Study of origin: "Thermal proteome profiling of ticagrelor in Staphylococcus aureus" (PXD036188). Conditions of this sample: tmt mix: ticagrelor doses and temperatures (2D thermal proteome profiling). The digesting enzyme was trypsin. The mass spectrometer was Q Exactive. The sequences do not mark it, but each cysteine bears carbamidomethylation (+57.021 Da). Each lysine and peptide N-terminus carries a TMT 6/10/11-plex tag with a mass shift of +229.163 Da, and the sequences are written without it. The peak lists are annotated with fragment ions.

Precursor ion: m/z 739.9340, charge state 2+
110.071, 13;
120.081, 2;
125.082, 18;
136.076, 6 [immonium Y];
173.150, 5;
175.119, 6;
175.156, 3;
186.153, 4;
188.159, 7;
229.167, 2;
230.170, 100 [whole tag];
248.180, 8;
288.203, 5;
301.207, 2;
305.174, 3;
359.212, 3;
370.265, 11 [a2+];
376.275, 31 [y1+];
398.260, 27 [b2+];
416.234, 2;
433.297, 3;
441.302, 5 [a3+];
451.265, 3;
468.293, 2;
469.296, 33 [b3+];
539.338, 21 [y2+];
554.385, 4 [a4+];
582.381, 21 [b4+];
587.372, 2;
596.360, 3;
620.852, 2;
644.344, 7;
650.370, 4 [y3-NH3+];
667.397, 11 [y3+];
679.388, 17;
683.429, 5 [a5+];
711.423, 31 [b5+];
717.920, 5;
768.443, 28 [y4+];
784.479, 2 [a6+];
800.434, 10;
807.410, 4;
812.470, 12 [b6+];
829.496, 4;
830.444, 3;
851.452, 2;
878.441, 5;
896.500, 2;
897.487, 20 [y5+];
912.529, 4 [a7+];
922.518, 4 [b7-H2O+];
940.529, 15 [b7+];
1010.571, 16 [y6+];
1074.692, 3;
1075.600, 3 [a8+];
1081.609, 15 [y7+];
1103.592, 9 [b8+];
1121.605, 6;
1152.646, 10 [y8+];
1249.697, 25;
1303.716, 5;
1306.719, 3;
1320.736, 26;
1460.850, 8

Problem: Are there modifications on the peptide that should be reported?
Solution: No, nothing to report.

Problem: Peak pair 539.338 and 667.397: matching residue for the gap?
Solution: Between the peaks lies a gap of 128.059, matching glutamine (Q), for which the residue mass is 128.059.

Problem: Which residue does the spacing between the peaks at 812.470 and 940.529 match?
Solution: The distance between the peaks is 128.059, which fits the residue mass of glutamine (Q), 128.059.

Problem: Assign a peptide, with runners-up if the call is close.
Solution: PAALETQYK
Confidence: firm

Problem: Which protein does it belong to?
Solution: Bifunctional autolysin (atl, P0C5Z8), residues 171 to 179 (shared; other genes: 18).

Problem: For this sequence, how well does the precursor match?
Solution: Error in ppm: -0.8 (calculated m/z 739.9346).

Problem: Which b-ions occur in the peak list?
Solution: b2, b3, b4, b5, b6, b7 and b8.